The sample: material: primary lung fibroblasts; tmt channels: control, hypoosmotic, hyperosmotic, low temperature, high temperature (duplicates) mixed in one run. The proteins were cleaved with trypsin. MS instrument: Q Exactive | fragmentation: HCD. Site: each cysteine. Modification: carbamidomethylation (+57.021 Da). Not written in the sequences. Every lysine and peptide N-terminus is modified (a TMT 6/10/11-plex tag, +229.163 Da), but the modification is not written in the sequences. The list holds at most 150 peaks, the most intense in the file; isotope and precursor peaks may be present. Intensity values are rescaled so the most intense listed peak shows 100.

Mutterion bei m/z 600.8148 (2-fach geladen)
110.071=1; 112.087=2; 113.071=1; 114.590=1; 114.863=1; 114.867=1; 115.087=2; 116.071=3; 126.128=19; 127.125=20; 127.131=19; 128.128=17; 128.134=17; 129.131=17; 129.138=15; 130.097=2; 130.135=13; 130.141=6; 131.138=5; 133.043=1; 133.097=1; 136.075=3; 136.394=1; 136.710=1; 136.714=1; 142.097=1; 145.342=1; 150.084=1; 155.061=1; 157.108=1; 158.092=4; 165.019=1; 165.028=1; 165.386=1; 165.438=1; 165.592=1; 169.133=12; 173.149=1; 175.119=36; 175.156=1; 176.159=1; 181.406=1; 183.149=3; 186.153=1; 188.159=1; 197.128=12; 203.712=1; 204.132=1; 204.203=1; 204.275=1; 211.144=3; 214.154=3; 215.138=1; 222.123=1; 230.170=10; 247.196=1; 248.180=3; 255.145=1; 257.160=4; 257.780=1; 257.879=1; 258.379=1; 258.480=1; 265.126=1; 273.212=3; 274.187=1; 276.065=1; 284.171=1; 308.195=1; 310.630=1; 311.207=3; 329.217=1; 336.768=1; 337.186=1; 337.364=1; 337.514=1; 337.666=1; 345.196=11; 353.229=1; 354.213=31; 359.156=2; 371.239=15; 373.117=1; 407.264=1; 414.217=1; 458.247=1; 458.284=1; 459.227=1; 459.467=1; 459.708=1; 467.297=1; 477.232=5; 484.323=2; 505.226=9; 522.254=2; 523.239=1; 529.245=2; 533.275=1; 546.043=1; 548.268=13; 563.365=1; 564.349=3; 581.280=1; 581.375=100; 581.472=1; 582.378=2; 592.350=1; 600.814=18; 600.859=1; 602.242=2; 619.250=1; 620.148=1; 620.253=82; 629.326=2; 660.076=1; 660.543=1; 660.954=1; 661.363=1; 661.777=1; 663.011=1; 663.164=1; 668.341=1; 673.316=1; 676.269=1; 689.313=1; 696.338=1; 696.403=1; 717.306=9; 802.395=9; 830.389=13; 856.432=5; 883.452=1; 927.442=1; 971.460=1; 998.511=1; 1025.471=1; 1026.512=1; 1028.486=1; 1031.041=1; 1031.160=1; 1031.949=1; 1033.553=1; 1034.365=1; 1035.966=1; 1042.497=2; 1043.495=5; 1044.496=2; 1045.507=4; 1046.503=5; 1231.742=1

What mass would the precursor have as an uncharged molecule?
A neutral mass of 1199.615 Da follows from (m/z − 1.00728) × 2.

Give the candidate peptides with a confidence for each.
1. DCDPIPVR [0.99]

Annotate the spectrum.
y5 581.375, b3 620.253, y1 175.119, y3-NH3 354.213, reporter ion 127.125, reporter ion 126.128, reporter ion 127.131, parent(2+) 600.814, reporter ion 129.131, reporter ion 128.128, reporter ion 128.134, y3 371.239, reporter ion 129.138, reporter ion 130.135, b5 830.389, int(PV-CO) 169.133, int(PV) 197.128, b1 345.196, tag ion 230.170, a5 802.395, b2 505.226, b4 717.306, reporter ion 130.141, reporter ion 131.138, a2 477.232, y7 856.432, y2-NH3 257.160, y1-NH3 158.092, int(PI-CO) 183.149, int(PI) 211.144, y5-NH3 564.349, imm(R-NH3) 112.087, y5+i 582.378, y4 484.323, y1-H2O 157.108, y3-H2O 353.229, b7 1026.512, int(PIP) 308.195, b6 927.442, a7 998.511, imm(C(cam)) 133.043, int(CD) 276.065, y4-NH3 467.297, y2 274.187, y6 696.403, a4 689.313, int(PIPV) 407.264, int(CDP) 373.117

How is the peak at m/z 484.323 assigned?
The signal at m/z 484.323 corresponds to y4, namely the last 4 residues (IPVR), charge 1+.